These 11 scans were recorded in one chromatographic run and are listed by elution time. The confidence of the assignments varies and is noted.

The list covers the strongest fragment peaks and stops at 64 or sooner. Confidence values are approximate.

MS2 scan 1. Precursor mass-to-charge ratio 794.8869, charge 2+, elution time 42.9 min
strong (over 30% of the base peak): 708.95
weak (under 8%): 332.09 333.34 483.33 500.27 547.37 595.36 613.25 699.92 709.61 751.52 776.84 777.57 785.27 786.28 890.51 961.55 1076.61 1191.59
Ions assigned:
699.92	y14-H2O^2
708.95	y14^2
1191.59	y11
Candidates:
* TAPGAN[Deamidated]DTLTDEAALK | fairly high, 90%
Modified residues: deamidation on N6; Error: -2.2 ppm; Matched intensity: 73%; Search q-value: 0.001; Observed mass: 1587.759 Da

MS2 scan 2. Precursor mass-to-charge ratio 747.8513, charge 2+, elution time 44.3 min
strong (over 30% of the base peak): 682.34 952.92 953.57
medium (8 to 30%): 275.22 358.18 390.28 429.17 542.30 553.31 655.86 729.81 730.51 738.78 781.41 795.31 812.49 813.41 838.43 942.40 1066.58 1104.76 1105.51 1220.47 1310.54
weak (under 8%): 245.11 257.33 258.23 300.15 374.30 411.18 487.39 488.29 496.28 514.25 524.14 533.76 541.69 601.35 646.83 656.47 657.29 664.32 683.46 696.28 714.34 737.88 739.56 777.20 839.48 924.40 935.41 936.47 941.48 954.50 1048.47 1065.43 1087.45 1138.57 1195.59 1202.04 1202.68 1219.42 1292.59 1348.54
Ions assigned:
258.23	y2-NH3
275.22	y2
300.15	b3
390.28	y3
411.18	b4-H2O
429.17	b4
514.25	a5
533.76	y9^2
542.30	b5
553.31	y4
655.86	y11^2
657.29	b6
664.32	y5-H2O
682.34	y5
683.46	y5+i
696.28	b7-H2O
714.34	b7
738.78	p-H2O^2
781.41	y6
813.41	b8
838.43	y7
839.48	y7+i
924.40	b9-H2O
935.41	y8-H2O
942.40	b9
953.57	y8
954.50	y8+i
1048.47	y9-H2O
1066.58	y9
1087.45	b10-H2O
1105.51	b10
1195.59	y10
1202.68	b11-H2O
1220.47	b11
1292.59	y11-H2O
1310.54	y11
1348.54	b12
Candidates:
* AIDELN[Deamidated]GVEYDQK | high, 99%
Modified residues: deamidation on N6; Error: -0.3 ppm; Matched intensity: 77%; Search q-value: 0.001; Observed mass: 1493.688 Da

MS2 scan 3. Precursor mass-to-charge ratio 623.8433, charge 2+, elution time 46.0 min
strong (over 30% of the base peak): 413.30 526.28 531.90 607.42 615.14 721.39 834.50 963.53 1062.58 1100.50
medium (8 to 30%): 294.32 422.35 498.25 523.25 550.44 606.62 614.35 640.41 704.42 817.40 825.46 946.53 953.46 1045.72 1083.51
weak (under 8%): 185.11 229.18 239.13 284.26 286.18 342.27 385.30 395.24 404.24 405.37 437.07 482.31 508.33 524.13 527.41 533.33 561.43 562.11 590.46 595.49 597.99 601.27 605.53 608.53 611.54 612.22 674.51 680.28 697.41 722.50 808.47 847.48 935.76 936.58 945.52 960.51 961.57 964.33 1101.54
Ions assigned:
185.11	b2
284.26	b3
294.32	y2
385.30	a4
395.24	b4-H2O
404.24	y3-H2O
413.30	b4
422.35	y3
482.31	y8^2
508.33	b5-H2O
526.28	b5
527.41	b5+i
531.90	y9^2
533.33	y4-NH3
550.44	y4
607.42	y5
608.53	y5+i
615.14	p-H2O^2
640.41	b6
697.41	b7
704.42	y6-NH3
721.39	y6
722.50	y6+i
808.47	b8-NH3
817.40	y7-NH3
825.46	b8
834.50	y7
936.58	b9-NH3
945.52	y8-H2O
946.53	y8-NH3
953.46	b9
963.53	y8
964.33	y8+i
1062.58	y9
1083.51	b10-NH3
1100.50	b10
1101.54	b10+i
Candidates:
* AIVEINGQQFK | high, 99%
Modified residues: none; Error: +0.2 ppm; Matched intensity: 83%; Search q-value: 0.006; Observed mass: 1245.672 Da

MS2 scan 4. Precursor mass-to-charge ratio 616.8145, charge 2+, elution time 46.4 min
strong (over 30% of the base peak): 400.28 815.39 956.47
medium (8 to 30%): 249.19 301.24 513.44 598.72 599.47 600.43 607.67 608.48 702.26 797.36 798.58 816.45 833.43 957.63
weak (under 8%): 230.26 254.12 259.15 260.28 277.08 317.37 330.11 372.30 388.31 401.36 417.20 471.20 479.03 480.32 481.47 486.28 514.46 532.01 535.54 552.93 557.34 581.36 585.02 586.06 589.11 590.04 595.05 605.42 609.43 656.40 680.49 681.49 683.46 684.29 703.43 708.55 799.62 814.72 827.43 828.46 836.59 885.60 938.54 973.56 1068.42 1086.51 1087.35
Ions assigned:
249.19	a2
259.15	b2-H2O
277.08	b2
330.11	b3-H2O
400.28	y4
401.36	y4+i
417.20	b4-H2O
513.44	y5
514.46	y5+i
607.67	p-H2O^2
683.46	y7
702.26	b7-H2O
815.39	b8-H2O
816.45	b8-H2O+i
833.43	b8
885.60	y9
938.54	y10-H2O
956.47	y10
957.63	y10+i
1086.51	b11
1087.35	b11+i
Candidates:
* EM[Oxidation]ASN[Deamidated]GLIPGVK | fairly high, 95%
Modified residues: oxidation on M2 and deamidation on N5; Error: +2.1 ppm; Matched intensity: 62%; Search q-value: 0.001; Observed mass: 1231.614 Da

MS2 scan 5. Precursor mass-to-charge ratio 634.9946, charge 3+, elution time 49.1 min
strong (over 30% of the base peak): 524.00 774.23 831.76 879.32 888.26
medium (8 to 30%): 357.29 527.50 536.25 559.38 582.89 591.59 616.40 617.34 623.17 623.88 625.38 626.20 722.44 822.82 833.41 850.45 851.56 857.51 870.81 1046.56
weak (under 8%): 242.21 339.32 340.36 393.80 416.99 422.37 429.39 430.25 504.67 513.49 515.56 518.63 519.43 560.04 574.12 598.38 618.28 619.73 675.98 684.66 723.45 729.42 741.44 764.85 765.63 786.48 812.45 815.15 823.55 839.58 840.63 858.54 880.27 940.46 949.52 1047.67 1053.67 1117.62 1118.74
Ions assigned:
242.21	b2
339.32	b3-H2O
357.29	b3
393.80	b7^2
422.37	y3
429.39	b8^2
524.00	y8^2
527.50	b10^2
536.25	y4
559.38	y9^2
591.59	b11^2
722.44	y5
723.45	y5+i
741.44	b13^2
774.23	y13^2
786.48	b7
815.15	b14^2
831.76	y14^2
833.41	y6-NH3
850.45	y6
851.56	y6+i
857.51	b8
858.54	b8+i
879.32	b15^2
888.26	y15^2
949.52	y7
1046.56	y8
1047.67	y8+i
1053.67	b10
1117.62	y9
1118.74	y9+i
Candidates:
* KLN[Deamidated]GKEDAPVQWNFQK | fairly high, 95%
Modified residues: deamidation on N3; Error: -0.8 ppm; Matched intensity: 76%; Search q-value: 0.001; Observed mass: 1901.962 Da

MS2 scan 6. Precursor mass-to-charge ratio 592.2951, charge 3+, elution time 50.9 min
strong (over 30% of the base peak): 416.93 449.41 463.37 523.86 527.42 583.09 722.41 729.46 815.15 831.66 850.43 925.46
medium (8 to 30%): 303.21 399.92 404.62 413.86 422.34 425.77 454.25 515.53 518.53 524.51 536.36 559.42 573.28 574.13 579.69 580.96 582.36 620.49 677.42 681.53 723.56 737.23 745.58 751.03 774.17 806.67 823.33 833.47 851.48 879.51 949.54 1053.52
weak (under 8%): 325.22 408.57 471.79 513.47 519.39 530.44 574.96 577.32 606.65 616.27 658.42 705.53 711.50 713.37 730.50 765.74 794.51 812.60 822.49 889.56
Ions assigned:
413.86	b8^2
422.34	y3
425.77	y6^2
454.25	b9-H2O^2
463.37	b9^2
518.53	b10-H2O^2
523.86	y8^2
527.42	b10^2
536.36	y4
559.42	y9^2
620.49	b11^2
658.42	b6
677.42	b12^2
681.53	y11^2
722.41	y5
723.56	y5+i
729.46	b7
730.50	b7+i
745.58	y12^2
751.03	b13^2
774.17	y13^2
815.15	b14^2
822.49	y14-H2O^2
831.66	y14^2
833.47	y6-NH3
850.43	y6
851.48	y6+i
925.46	b9
949.54	y7
1053.52	b10
Candidates:
* LN[Deamidated]GKEDAPVQWNFQK | fairly high, 90%
Modified residues: deamidation on N2; Error: -2.9 ppm; Matched intensity: 68%; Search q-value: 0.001; Observed mass: 1773.863 Da

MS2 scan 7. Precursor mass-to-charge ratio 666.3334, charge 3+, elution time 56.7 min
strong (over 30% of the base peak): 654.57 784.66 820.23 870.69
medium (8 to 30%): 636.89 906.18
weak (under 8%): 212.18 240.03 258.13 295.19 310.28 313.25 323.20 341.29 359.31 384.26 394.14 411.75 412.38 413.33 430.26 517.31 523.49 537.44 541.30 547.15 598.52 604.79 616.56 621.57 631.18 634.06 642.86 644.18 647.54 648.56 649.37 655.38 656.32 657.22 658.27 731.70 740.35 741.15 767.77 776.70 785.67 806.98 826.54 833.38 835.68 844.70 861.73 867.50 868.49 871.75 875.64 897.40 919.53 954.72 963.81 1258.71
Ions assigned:
258.13	b3
310.28	y2
341.29	b4-H2O
412.38	b5-H2O
413.33	b5-H2O+i
430.26	b5
636.89	y17-H2O^3
644.18	y10^2
784.66	y13^2
820.23	y14^2
835.68	b16-H2O^2
844.70	b16^2
870.69	y15^2
906.18	y16^2
963.81	y17^2
Candidates:
* AN[Deamidated]ATAPAINVFETEKEYK | fairly high, 95%
Modified residues: deamidation on N2; Error: -0.3 ppm; Matched intensity: 68%; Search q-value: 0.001; Observed mass: 1995.978 Da

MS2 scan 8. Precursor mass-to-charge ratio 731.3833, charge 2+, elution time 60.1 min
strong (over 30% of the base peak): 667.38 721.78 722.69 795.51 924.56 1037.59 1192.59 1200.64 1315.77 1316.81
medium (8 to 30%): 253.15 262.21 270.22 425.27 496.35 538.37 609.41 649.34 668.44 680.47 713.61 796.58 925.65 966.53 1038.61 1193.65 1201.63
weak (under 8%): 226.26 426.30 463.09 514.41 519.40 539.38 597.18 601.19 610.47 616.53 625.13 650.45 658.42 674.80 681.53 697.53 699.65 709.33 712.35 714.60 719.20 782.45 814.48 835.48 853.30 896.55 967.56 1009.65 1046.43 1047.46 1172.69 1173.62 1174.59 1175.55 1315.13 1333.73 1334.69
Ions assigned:
253.15	b2-NH3
262.21	y2
270.22	b2
425.27	y3
426.30	y3+i
496.35	b4
538.37	y4
539.38	y4+i
609.41	b5
610.47	b5+i
649.34	y5-H2O
667.38	y5
668.44	y5+i
680.47	b6
681.53	b6+i
782.45	y6
795.51	b7
796.58	b7+i
835.48	y7-H2O
896.55	a8
924.56	b8
925.65	b8+i
966.53	y8
967.56	y8+i
1009.65	a9
1037.59	b9
1038.61	b9+i
1172.69	a10
1175.55	y10-NH3
1192.59	y10
1193.65	y10+i
1200.64	b10
1201.63	b10+i
1315.77	b11
1316.81	b11+i
Candidates:
* IRPELADELYDK | high, 99%
Modified residues: none; Error: +0.6 ppm; Matched intensity: 78%; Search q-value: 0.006; Observed mass: 1460.752 Da

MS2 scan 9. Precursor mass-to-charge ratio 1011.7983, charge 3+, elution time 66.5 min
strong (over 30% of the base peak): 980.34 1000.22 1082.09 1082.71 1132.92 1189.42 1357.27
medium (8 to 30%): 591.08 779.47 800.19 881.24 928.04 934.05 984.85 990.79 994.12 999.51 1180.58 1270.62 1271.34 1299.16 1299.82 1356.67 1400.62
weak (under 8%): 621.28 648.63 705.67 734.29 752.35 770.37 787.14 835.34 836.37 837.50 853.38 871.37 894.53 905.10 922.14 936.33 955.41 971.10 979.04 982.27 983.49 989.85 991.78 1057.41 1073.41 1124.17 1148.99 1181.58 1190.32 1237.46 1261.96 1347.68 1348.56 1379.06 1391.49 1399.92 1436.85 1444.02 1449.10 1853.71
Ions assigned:
591.08	y10^2
752.35	b7-H2O
770.37	b7
779.47	y6
853.38	b8-H2O
871.37	b8
881.24	y15^2
894.53	y7
934.05	y25^3
971.10	y17-H2O^2
980.34	y17^2
999.51	y18-H2O^2
1057.41	b10-H2O
1082.09	y19^2
1132.92	y20^2
1180.58	y10
1181.58	y10+i
1189.42	y21^2
1270.62	y22^2
1299.16	y23^2
1347.68	y24-H2O^2
1356.67	y24^2
1400.62	y25^2
1444.02	y26^2
1853.71	b17
Candidates:
* M[Oxidation]SSN[Deamidated]GYLTFGPTSTYNDGTKDYNITLR | fairly high, 95%
Modified residues: oxidation on M1 and deamidation on N4; Error: +0.7 ppm; Matched intensity: 53%; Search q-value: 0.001; Observed mass: 3032.373 Da

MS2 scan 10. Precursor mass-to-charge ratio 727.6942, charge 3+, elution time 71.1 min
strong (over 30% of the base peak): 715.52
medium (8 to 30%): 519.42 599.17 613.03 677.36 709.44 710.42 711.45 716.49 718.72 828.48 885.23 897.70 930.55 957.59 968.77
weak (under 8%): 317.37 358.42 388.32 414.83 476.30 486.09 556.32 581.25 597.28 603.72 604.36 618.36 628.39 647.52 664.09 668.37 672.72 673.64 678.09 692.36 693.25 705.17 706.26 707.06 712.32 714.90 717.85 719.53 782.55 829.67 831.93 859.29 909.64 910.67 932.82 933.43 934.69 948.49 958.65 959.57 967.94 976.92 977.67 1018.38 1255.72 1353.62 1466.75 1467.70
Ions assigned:
317.37	y3
358.42	y7^2
388.32	y4
414.83	y8^2
519.42	y5
556.32	b10^2
613.03	b11^2
618.36	y6
677.36	b12^2
715.52	y7
716.49	y7+i
782.55	b14^2
828.48	y8
829.67	y8+i
897.70	b16^2
930.55	b9-H2O
948.49	b9
957.59	y9
958.65	y9+i
968.77	b18^2
1353.62	b12
1466.75	b13
1467.70	b13+i
Candidates:
* KDGN[Deamidated]SINAM[Oxidation]YLELPVMAAAR | medium, 70%
* KDGNSIN[Deamidated]AM[Oxidation]YLELPVMAAAR | very low, 20%
Observed mass: 2180.061 Da

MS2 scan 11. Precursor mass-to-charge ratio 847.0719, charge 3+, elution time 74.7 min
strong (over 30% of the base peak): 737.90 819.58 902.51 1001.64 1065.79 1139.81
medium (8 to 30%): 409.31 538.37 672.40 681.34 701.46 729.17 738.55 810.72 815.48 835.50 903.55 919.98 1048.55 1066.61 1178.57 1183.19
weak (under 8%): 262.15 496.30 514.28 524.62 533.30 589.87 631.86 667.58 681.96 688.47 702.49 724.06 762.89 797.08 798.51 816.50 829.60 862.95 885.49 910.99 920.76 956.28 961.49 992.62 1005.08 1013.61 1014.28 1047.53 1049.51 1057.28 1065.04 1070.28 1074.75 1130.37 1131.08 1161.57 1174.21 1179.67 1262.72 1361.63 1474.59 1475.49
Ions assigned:
262.15	y2
409.31	y3
496.30	b5-H2O
514.28	b5
533.30	y8^2
538.37	y4
589.87	y9^2
631.86	b11^2
672.40	b12-H2O^2
681.34	b12^2
701.46	y5
702.49	y5+i
729.17	b13-H2O^2
737.90	b13^2
798.51	y6-NH3
810.72	b14-H2O^2
815.48	y6
816.50	y6+i
819.58	b14^2
862.95	b15^2
885.49	y7-NH3
902.51	y7
903.55	y7+i
919.98	b16^2
992.62	b17-H2O^2
1001.64	b17^2
1013.61	y16^2
1047.53	y8-H2O
1048.55	y8-NH3
1049.51	y8-NH3+i
1065.79	b18^2 or y8
1070.28	y17^2
1139.81	b19^2
1161.57	y9-NH3
1174.21	b20-H2O^2
1178.57	y9
1179.67	y9+i
1183.19	b20^2
1262.72	b11
1361.63	b12
Candidates:
* ASLELNN[Deamidated]KEFDVLYSNYEFSR | low, 55%
* ASLELN[Deamidated]NKEFDVLYSNYEFSR | very low, 35%
Observed mass: 2538.194 Da

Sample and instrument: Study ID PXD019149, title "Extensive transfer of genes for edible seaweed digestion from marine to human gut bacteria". The sample was sourced from Bacteroides thetaiotaomicron. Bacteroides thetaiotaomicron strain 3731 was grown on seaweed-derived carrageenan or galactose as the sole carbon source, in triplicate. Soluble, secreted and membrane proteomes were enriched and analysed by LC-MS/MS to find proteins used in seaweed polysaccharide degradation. Cells harvested in mid-exponential phase; soluble proteome by sonication, then SDS-PAGE with 10 gel slices and trypsin digestion; nano-UPLC C18 reversed-phase on LTQ-Orbitrap. The sample: strain: 3731. Proteolysis: trypsin. The spectra come from LTQ Orbitrap Classic, and fragmentation was by CID. Low-resolution MS/MS; allow 0.5 m/z on fragment masses.